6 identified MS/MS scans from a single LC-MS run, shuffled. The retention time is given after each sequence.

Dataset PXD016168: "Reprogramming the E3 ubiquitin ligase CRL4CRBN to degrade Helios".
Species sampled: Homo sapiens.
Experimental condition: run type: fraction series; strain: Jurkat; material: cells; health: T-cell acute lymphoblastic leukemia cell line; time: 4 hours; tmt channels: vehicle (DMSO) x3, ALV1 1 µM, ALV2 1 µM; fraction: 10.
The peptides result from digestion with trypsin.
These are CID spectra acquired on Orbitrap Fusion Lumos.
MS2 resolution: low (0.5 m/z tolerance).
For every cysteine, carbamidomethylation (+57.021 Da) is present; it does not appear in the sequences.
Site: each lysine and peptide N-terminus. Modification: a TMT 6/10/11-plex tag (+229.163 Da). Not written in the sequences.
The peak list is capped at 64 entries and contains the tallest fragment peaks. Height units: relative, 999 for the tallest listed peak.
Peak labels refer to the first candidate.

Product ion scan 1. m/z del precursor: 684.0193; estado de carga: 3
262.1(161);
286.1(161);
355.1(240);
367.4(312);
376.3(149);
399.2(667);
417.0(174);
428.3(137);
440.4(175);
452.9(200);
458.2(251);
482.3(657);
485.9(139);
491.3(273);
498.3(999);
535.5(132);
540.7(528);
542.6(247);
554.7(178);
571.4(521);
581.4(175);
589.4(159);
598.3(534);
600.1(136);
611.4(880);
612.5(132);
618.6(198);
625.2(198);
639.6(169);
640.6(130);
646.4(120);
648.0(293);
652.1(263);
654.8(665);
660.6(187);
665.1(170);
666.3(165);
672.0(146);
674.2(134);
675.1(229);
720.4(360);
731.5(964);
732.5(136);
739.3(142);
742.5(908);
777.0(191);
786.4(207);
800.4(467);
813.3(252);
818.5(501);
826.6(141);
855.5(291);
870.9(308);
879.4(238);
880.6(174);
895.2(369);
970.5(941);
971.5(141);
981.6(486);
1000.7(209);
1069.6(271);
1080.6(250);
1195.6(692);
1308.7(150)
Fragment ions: y2+ = 262.1; y3+ = 399.2; y4+ = 498.3; y5+ = 611.4; y6+ = 742.5; y7+ = 855.5; y7++ = 428.3; y8+ = 970.5; y8++ = 485.9; y9+ = 1069.6; y9++ = 535.5; y11++ = 660.6; b2+ = 458.2; b3+ = 571.4; b5+ = 818.5; b6+ = 981.6; b7+ = 1080.6; b7++ = 540.7; b8+ = 1195.6; b8++ = 598.3; b9+ = 1308.7; b9++ = 654.8; b10++ = 720.4; b11++ = 777.0; b12++ = 826.6; b13++ = 895.2; b5-H2O+ = 800.4; b8-H2O++ = 589.4; y7+++ or b3++ = 286.1; b4+ or y12-H2O++ = 731.5; y5+ M+1 = 612.5; y8+ M+1 = 971.5
First choice: NNICSYVDLMLVHSR (confidence 99%)
RT (min): 161.3

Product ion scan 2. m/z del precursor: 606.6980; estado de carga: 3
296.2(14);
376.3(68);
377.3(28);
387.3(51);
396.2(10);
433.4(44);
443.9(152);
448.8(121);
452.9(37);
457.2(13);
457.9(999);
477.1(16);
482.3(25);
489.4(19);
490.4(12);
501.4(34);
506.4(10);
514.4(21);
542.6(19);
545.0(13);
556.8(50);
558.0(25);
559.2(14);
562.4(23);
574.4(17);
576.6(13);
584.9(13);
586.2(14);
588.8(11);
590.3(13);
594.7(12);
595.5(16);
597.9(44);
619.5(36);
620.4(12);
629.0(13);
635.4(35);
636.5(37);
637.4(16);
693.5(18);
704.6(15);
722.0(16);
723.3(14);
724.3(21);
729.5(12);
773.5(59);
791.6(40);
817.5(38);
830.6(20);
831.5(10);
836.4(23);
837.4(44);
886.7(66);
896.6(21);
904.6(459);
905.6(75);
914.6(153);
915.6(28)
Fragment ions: y1+ = 376.3; y2+ = 433.4; y3+ = 562.4; y4+ = 619.5; y6+ = 817.5; y7+ = 914.6; y7++ = 457.9; y8++ = 514.4; b5+ = 791.6; b6+ = 904.6; b6++ = 452.9; b7++ = 501.4; y7-H2O+ = 896.6; y7-H2O++ = 448.8; b5-H2O+ = 773.5; b6-H2O+ = 886.7; b6-H2O++ = 443.9; y4+ M+1 = 620.4; b6+ M+1 = 905.6; y7+ M+1 = 915.6
First choice: YIVVSLPPTGEGK (confidence 99%)
RT (min): 145.0

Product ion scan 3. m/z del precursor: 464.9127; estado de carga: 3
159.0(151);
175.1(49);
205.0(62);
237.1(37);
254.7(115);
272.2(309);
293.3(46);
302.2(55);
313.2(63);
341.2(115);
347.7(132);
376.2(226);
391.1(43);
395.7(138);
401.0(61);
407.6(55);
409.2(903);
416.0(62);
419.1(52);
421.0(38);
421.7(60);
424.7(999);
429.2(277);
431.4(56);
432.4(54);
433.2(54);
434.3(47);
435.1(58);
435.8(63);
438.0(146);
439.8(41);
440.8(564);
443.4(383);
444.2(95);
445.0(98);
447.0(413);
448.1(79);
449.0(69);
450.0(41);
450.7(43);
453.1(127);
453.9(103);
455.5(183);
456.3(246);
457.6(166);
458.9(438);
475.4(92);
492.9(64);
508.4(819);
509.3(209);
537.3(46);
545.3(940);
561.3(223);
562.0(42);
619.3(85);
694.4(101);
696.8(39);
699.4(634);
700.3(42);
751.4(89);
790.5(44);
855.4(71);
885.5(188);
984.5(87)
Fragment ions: y1+ = 175.1; y2+ = 272.2; y3+ = 409.2; y4+ = 508.4; y4++ = 254.7; y5+ = 694.4; y5++ = 347.7; y6+ = 751.4; y6++ = 376.2; y7++ = 424.7; b3+ = 545.3; b5+ = 699.4; b6+ = 885.5; b6++ = 443.4; b7+ = 984.5; b7++ = 492.9; b8++ = 561.3; b5-H2O++ = 341.2; p-H2O+++ = 458.9; imm W = 159.0; y4+ M+1 = 509.3; b5+ M+1 = 700.3
First choice: EGEPGWVHPR (confidence 99%)
RT (min): 25.8

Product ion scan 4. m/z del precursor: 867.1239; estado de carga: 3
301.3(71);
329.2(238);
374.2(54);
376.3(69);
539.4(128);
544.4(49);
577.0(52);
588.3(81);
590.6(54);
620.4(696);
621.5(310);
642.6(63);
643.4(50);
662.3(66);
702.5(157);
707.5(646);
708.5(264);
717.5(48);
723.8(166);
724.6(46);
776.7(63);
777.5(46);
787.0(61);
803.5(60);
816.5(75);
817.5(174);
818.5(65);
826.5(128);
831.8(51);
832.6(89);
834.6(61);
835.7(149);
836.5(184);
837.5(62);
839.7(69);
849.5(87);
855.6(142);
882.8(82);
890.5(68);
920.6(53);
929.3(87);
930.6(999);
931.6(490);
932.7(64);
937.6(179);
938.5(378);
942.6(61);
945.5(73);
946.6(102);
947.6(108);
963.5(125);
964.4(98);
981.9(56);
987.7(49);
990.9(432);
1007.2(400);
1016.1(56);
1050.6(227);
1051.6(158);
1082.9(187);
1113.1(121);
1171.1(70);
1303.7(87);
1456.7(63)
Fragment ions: y1+ = 376.3; y3+ = 620.4; y4+ = 707.5; y5+ = 836.5; y6+ = 937.6; y7+ = 1050.6; y12++ = 787.0; y13++ = 835.7; b1+ = 301.3; b6+ = 817.5; b7+ = 930.6; b15++ = 882.8; b17++ = 990.9; y13-H2O++ = 826.5; a4+ = 544.4; y3+ M+1 = 621.5; y4+ M+1 = 708.5; y5+ M+1 = 837.5; b7+ M+1 = 931.6; y7+ M+1 = 1051.6
First choice: AASLMNIPSTSSCLTESPFK (confidence 99%)
RT (min): 183.4

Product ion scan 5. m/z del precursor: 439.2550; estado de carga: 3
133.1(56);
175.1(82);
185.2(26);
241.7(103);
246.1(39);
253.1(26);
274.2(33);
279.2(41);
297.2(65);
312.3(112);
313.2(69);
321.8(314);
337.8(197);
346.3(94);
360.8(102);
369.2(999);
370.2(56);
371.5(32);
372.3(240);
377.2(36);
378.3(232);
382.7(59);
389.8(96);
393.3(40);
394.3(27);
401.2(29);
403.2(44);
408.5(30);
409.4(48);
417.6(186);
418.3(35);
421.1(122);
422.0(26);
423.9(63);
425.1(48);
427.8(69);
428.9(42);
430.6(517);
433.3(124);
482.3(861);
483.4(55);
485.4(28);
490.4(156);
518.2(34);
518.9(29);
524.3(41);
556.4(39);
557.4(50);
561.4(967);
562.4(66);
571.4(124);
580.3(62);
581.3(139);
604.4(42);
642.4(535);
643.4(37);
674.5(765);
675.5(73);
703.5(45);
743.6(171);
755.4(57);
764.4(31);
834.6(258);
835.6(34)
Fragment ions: y1+ = 175.1; y2+ = 312.3; y3+ = 369.2; y4+ = 482.3; y4++ = 241.7; y5+ = 642.4; y5++ = 321.8; y6+ = 755.4; y6++ = 378.3; b2+ = 490.4; b3+ = 561.4; b4+ = 674.5; b4++ = 337.8; b5+ = 834.6; b8++ = 571.4; p-H2O+++ = 433.3; y3+ M+1 = 370.2; y4+ M+1 = 483.4; y5+ M+1 = 643.4; b4+ M+1 = 675.5; b5+ M+1 = 835.6
First choice: FLALCLGHR (confidence 99%)
RT (min): 104.1

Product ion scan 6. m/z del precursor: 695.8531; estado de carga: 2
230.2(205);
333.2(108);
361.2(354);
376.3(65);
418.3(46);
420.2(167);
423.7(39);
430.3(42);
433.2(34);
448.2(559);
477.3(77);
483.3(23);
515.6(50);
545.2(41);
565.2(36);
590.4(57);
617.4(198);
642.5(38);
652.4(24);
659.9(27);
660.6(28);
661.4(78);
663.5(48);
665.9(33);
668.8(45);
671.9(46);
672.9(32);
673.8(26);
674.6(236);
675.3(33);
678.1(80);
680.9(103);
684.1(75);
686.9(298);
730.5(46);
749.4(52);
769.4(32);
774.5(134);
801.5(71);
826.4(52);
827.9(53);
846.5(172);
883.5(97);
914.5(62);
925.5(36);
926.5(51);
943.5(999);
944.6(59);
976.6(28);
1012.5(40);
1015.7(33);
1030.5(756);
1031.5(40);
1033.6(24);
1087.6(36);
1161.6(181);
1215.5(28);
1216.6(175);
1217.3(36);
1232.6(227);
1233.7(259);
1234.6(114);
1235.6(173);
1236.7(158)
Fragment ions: y5+ = 565.2; y6+ = 652.4; y7+ = 749.4; y8+ = 846.5; y8++ = 423.7; y9+ = 943.5; y10+ = 1030.5; b2+ = 448.2; b3+ = 545.2; b4+ = 642.5; b6+ = 826.4; b7+ = 883.5; b9+ = 1087.6; b10+ = 1216.6; y9-H2O+ = 925.5; y9-NH3+ = 926.5; b2-H2O+ = 430.3; a1+ = 333.2; a2+ = 420.2; y3+ or b1+ = 361.2; p-H2O++ = 686.9; y9+ M+1 = 944.6; y10+ M+1 = 1031.5
First choice: MSPPPSGFGER (confidence 99%)
RT (min): 47.0